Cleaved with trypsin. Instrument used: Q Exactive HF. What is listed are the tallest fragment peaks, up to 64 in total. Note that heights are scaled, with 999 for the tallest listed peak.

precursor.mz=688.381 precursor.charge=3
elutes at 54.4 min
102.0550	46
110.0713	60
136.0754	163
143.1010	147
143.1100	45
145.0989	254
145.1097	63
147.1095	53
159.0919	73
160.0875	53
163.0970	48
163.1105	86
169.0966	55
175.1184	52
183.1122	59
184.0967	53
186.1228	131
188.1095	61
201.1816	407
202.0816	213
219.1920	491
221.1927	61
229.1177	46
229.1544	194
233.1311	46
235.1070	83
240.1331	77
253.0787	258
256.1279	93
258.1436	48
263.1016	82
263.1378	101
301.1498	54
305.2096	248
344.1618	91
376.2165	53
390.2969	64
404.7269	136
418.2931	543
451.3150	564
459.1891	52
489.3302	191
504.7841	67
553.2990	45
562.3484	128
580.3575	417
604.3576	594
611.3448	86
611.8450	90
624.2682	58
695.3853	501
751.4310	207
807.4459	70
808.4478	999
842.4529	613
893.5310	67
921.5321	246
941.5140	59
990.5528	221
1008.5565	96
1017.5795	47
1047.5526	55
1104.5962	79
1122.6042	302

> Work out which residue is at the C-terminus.
It is lysine (K).

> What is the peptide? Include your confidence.
[iTRAQ8plex]-IADFGLSNVFDEK[iTRAQ8plex] (firm, 99%)

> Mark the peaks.
102.06: imm(E)
202.08: internal SN
235.11: internal DF-CO
240.13: internal GLS-H2O
258.14: internal GLS
263.10: internal DF
301.15: internal SNV
305.21: tag ion
390.30: a_1
418.29: b_1
451.32: y_1
489.33: b_2
562.35: y_2-H2O
580.36: y_2
604.36: b_3
695.39: y_3
751.43: b_4
808.45: b_5
842.45: y_4
893.53: a_6
921.53: b_6
941.51: y_5
990.55: b_7-H2O
1008.56: b_7
1104.60: b_8-H2O
1122.60: b_8

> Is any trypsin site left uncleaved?
No missed sites.

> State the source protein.
NUAK family SNF1-like kinase 1 (C7M84_018619, A0A423SH05), residues 122 to 134.